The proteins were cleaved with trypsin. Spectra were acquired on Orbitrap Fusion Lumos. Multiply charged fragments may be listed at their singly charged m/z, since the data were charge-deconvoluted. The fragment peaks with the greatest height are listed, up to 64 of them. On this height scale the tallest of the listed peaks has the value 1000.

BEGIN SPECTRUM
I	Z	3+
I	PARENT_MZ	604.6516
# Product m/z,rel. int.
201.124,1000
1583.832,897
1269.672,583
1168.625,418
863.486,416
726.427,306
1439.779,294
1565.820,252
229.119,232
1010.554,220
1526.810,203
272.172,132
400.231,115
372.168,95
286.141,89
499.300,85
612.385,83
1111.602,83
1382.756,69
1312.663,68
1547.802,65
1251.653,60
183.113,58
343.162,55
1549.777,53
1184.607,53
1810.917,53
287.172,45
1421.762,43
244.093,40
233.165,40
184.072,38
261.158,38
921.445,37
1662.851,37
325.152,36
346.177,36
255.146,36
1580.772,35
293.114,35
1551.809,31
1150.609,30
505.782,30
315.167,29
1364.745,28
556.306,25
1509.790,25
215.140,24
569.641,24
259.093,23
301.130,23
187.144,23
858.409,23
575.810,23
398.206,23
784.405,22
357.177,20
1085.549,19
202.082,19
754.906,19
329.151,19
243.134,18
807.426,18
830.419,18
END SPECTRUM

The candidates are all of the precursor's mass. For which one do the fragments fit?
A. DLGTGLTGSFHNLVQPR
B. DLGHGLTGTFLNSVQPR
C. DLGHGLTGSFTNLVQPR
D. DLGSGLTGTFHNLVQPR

Choice D (DLGSGLTGTFHNLVQPR).

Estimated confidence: 99%
Peak assignments: y2 +PR at 272.17; y3 +Q at 400.23; y4 +V at 499.30; y5 +L at 612.39; y6 +N at 726.43; y7 +H at 863.49; y8 +F at 1010.55; y8(2+) at 505.78; y9 +T at 1111.60; y9(2+) at 556.31; y10 +G at 1168.63; y11 +T at 1269.67; y12 +L at 1382.76; y13 +G at 1439.78; y14 +S at 1526.81; y15 +G at 1583.83; b2 +DL at 229.12; b3 +G at 286.14; y2-NH3 at 255.15; y10-H2O at 1150.61; y10-H2O(2+) at 575.81; y11-H2O at 1251.65; y12-H2O at 1364.75; y13-H2O at 1421.76; y14-NH3 at 1509.79; y14-H2O(2+) at 754.91; y15-H2O at 1565.82; a2 at 201.12; internal GSG-H2O at 184.07; internal LT-CO at 187.14; internal GSG at 202.08; internal LT at 215.14; internal LGSG at 315.17